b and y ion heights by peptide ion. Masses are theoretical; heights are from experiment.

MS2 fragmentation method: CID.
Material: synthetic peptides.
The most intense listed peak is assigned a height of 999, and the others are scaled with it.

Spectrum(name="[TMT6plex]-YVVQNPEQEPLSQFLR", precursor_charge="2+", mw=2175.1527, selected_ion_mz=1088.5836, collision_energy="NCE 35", mass=[393.23,435.27,492.30,559.30,563.33,591.37,650.36,672.35,719.43,729.37,763.45,833.47,842.94,860.50,930.52,989.54,1059.57,1117.60,1187.63,1246.64,1316.67,1343.70,1413.72,1457.74,1526.81,1585.80,1613.84,1684.87,1783.93,1888.96], y=[440,40,639,10,110,500,120,30,629,20,30,999,60,879,50,210,300,220,150,50,380,869,10,270,70,130,20,140,50,10], ion=["b1","y3","b2","y9^2","y4","b3","y5","y11^2","b4","y12^2","y6","b5","y14^2","y7","b6","y8","b7","y9","b8","y10","b9","y11","b10","y12","b11","y13","b12","y14","y15","b14"])

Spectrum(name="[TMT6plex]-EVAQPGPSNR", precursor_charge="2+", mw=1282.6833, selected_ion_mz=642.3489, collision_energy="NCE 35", mass=[289.16,359.21,376.19,413.71,458.28,473.25,529.32,530.27,627.32,657.38,754.43,755.38,811.45,826.42,908.50,925.48,995.54,1109.58], y=[20,450,10,20,330,60,480,140,909,999,30,130,220,440,30,460,40,130], ion=["y2","b1","y3","y8^2","b2","y4","b3","y5","y6","b4","b5","y7","b6","y8","b7","y9","b8","b9"])

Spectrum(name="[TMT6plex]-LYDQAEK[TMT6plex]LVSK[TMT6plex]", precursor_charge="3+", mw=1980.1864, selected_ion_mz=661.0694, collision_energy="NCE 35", mass=[343.25,376.28,463.31,506.32,516.86,562.38,581.38,616.90,621.34,653.87,675.46,680.93,710.42,738.45,749.40,759.95,803.47,820.44,949.48], y=[116,87,290,72,434,246,116,101,782,261,130,999,420,159,58,376,130,594,159], ion=["b1","y1","y2","b2","y5^2","y3","y6^2","y7^2","b3","b7^2","y4","y8^2","b8^2","y9^2","b4","b9^2","b10^2","b5","b6"])

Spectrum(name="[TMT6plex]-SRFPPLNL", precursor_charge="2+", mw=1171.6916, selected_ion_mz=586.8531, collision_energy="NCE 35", mass=[246.14,317.20,359.23,407.74,428.76,456.28,464.28,473.30,521.31,553.33,620.37,700.40,717.42,814.48,856.50,927.56,1041.60], y=[30,20,100,80,190,969,400,360,999,360,110,140,20,40,20,100,10], ion=["y2","b1","y3","b5^2","y7^2","y4","b6^2","b2","b7^2","y5","b3","y6","b4","b5","y7","b6","b7"])

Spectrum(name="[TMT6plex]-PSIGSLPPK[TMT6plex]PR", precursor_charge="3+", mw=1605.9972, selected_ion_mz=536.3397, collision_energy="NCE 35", mass=[175.12,272.17,315.22,327.22,363.74,412.27,414.26,468.81,512.33,584.36,597.38,629.43,640.90,668.42,671.39,716.95,726.48,784.48,823.54,936.62,1023.65,1080.67], y=[40,40,10,20,30,490,60,60,50,80,50,30,40,230,250,150,999,200,330,20,20,40], ion=["y1","y2","y3^2","b1","y4^2","y5^2","b2","y6^2","y7^2","b4","y9^2","y3","y10^2","b9^2","b5","b10^2","y4","b6","y5","y6","y7","y8"])

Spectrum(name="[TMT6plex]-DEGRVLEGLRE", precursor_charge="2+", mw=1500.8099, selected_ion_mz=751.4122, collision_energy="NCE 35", mass=[304.16,345.20,450.26,474.24,514.78,579.32,599.84,603.31,677.89,687.36,716.39,786.43,815.46,899.51,1028.56,1157.63,1198.66], y=[10,180,20,330,250,999,40,20,779,779,40,20,60,40,320,80,20], ion=["y2","b1","b6^2","b2","b7^2","y10^2","b9^2","y5","b10^2","b4","y6","b5","y7","b6","b7","y10","b9"])

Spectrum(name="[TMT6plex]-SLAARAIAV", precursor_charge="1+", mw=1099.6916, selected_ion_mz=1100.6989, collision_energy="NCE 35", mass=[317.20,430.29,501.32,529.35,572.36,600.38,671.42,728.46,784.50,799.50,912.58,983.62], y=[37,207,378,49,341,61,61,731,97,207,280,999], ion=["b1","b2","b3","y5","b4","y6","y7","b5","y8","b6","b7","b8"])

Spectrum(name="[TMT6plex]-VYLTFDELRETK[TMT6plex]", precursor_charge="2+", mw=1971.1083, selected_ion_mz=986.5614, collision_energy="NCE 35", mass=[329.24,376.28,477.32,492.30,502.80,560.31,605.39,606.37,633.85,683.88,684.37,706.43,740.91,748.40,762.47,798.93,822.45,853.50,875.55,968.53,1004.59,1097.57,1119.62,1210.66,1266.69,1366.76,1367.74,1480.82,1495.80,1596.85,1643.88], y=[230,100,150,390,100,10,300,190,10,40,70,220,60,50,100,40,140,90,549,999,909,290,190,80,230,70,380,180,90,50,340], ion=["b1","y1","y2","b2","y6^2","y7^2","b3","y3","y8^2","b9^2","y9^2","b4","y10^2","b10^2","y4","b11^2","y11^2","b5","y5","b6","y6","b7","y7","b8","y8","b9","y9","y10","b10","b11","y11"])

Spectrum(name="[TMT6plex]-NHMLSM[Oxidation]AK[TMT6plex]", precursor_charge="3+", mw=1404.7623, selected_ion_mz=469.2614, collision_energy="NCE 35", mass=[241.14,297.68,306.66,341.19,344.21,363.20,376.28,397.74,406.72,447.31,463.26,480.24,481.27,515.75,531.79,594.35,612.31,681.38,725.40,794.46,812.43], y=[60,90,519,250,30,490,350,460,420,999,869,140,509,260,40,220,260,430,200,70,40], ion=["b2^2","y3^2","b3^2","y4^2","b1","b4^2","y1","y5^2","b5^2","y2","y6^2","b6^2","b2","b7^2","y7^2","y3","b3","y4","b4","y5","b5"])

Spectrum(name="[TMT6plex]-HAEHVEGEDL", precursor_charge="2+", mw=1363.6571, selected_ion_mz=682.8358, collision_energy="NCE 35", mass=[247.13,367.23,402.22,433.19,438.27,466.74,495.25,559.78,562.24,567.31,617.29,661.30,704.37,798.36,803.44,927.41,932.48,998.44,1118.54], y=[20,30,90,20,30,200,140,340,80,120,999,110,150,50,270,10,80,10,20], ion=["y2","b1","b5^2","y4","b2","b6^2","b7^2","b8^2","y5","b3","b9^2","y6","b4","y7","b5","y8","b6","y9","b8"])

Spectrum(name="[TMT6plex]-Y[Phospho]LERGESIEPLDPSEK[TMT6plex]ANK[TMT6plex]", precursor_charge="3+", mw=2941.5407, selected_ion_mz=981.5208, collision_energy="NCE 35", mass=[376.28,459.81,473.20,490.32,524.33,529.25,561.36,572.77,616.37,629.31,673.89,693.83,715.33,742.36,778.96,798.90,843.48,856.41,871.43,900.02,904.94,918.61,928.45,943.54,1036.57,1047.66,1057.49,1114.62,1134.69,1144.52,1191.60,1227.12,1231.74,1235.68,1257.61,1346.77,1386.65,1459.85,1556.90,1596.79,1711.81], y=[30,50,20,20,20,20,30,40,999,10,30,160,20,20,150,50,50,679,30,30,10,40,60,140,40,10,60,40,10,10,10,20,350,20,20,20,90,10,30,10,320], ion=["y1","y4^2","b1","y2","y5^2","b6^2","y3","b7^2","y7^2","b8^2","y8^2","b9^2","b3","b10^2","y10^2","b11^2","y11^2","b12^2","b4","y12^2","b13^2","y4","b5","y13^2","y15^2","y5","b6","y16^2","y6","b7","b16^2","b17^2","y7","y18^2","b8","y8","b9","y9","y10","b11","b12"])

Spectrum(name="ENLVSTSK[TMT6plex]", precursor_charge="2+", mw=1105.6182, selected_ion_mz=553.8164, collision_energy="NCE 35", mass=[244.09,357.18,375.73,376.28,432.27,456.25,463.31,489.30,543.28,564.36,644.33,651.39,731.36,750.46,863.54], y=[60,200,20,300,40,330,380,20,80,270,60,999,50,240,40], ion=["b2","b3","y5^2","y1","y6^2","b4","y2","y7^2","b5","y3","b6","y4","b7","y5","y6"])